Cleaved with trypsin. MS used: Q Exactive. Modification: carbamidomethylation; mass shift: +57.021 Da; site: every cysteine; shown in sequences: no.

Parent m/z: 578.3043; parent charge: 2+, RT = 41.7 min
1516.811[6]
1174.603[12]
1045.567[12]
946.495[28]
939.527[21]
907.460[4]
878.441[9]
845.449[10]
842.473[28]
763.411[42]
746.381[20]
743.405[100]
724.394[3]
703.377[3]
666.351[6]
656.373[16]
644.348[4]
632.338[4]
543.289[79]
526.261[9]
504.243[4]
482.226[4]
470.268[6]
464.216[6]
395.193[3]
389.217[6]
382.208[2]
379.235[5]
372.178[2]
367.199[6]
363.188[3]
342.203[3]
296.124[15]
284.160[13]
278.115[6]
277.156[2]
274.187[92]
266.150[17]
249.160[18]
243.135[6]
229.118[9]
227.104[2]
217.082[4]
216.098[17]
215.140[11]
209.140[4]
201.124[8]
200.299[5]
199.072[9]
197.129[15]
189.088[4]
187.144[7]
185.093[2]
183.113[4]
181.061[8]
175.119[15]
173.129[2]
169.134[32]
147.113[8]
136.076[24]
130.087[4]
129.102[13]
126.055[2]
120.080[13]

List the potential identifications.
ESPVSLPGDVR [near certain, 99%]

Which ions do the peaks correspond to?
internal PV-CO at 169.13, internal SL-CO at 173.13, y1 at 175.12, internal SL-H2O at 183.11, internal SP at 185.09, a2 at 189.09, internal PV at 197.13, b2-H2O at 199.07, internal SL at 201.12, b2 at 217.08, internal SPV-H2O at 266.15, y2 at 274.19, internal SPV at 284.16, b3-H2O at 296.12, y3 at 389.22, b4-H2O at 395.19, y9++ at 470.27, b5-H2O at 482.23, y5-NH3 at 526.26, y5 at 543.29, y6 at 656.37, y7 at 743.41, y8 at 842.47, y9 at 939.53
Probably mixed in: SQVELEVTVNKDDVR, charge 3, m/z 577.64; its peaks: b2 at 216.10, y4 at 504.24, y5 at 632.34, y6 at 746.38, y7 at 845.45, y8 at 946.50, y9 at 1045.57, y10 at 1174.60